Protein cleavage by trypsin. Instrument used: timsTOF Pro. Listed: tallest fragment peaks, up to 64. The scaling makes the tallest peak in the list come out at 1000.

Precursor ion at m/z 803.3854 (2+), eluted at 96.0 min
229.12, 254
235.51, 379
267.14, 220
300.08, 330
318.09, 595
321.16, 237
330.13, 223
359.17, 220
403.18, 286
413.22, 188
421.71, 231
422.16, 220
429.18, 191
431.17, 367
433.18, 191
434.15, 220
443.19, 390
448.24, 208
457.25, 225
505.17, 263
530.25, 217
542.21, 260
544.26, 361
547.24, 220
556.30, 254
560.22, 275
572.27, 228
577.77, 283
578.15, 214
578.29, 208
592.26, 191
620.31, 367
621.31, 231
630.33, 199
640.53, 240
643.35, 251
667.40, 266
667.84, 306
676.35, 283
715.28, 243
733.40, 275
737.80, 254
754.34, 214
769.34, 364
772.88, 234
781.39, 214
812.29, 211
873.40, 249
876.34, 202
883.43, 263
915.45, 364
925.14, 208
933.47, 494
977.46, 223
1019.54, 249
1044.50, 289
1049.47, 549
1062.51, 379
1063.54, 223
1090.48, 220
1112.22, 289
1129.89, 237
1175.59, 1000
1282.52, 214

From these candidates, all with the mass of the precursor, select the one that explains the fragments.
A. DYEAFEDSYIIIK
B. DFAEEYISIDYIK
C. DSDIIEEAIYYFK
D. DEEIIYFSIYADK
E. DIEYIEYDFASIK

C: DSDIIEEAIYYFK.

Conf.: 99%
Assigned peaks:
- 1175.59: y9
- 318.09: b3
- 933.47: y7
- 1062.51: y8
- 431.17: b4
- 620.31: y4
- 915.45: y7-H2O
- 544.26: b5
- 300.08: b3-H2O
- 1044.50: y8-H2O
- 403.18: a4
- 733.40: y5
- 873.40: b8
- 457.25: y3